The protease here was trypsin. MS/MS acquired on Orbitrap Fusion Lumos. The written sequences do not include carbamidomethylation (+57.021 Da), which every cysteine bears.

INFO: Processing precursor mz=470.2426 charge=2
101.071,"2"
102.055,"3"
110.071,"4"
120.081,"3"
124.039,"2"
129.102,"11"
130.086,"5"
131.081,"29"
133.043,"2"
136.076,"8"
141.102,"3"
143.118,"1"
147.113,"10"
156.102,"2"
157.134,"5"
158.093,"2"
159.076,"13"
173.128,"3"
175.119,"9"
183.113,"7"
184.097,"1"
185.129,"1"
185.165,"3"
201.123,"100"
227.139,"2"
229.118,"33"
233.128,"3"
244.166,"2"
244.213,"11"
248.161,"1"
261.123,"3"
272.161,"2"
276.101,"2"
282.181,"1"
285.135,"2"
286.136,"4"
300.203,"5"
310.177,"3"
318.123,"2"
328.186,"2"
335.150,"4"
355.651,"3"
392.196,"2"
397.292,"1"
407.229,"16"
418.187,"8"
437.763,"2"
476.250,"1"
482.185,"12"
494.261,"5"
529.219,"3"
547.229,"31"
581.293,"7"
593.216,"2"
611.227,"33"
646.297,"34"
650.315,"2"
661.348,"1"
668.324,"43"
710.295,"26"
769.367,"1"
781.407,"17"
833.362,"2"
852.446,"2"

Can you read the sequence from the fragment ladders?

The precursor ion at m/z 470.2426 carries charge 2+, so its neutral mass is 938.471 Da.

In the y series, reading runs from the C-terminus and begins at water plus a proton (19.018):
y1 147.113: +128.095 = K
y2 310.177: +163.064 = Y
y3 407.229: +97.052 = P
y4 494.261: +87.032 = S
y5 581.293: +87.032 = S
y6 668.324: +87.031 = S
y7 781.407: +113.083 = L/I
y8 852.446: +71.039 = A
Spacing between the final y ion and MH+: 87.03 = S

b fragments, read from the N-terminus, starting with one proton (1.007):
b2 159.076: +158.069 = possibly A + S, or G + T (order not shown)
b3 272.161: +113.085 = L/I

Peptide match SAISSSPYK; calc. mass 938.471 Da. Caveat: nothing in these steps tells L from I.

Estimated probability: 99%
Ion assignments: 129.102 y1-H2O | 130.086 y1-NH3 | 131.081 a2 | 136.076 imm(Y) | 147.113 y1 | 159.076 b2 | 244.166 a3 | 272.161 b3 | 310.177 y2 | 407.229 y3 | 476.250 y4-H2O | 494.261 y4 | 581.293 y5 | 650.315 y6-H2O | 668.324 y6 | 781.407 y7 | 852.446 y8
Probable second peptide in the scan: DLVEM[+15.9949]CR/2 at m/z 469.71, with 175.119 y1 | 229.118 b2 | 328.186 b3 | 335.150 y2 | 482.185 y3 | 611.227 y4 | 710.295 y5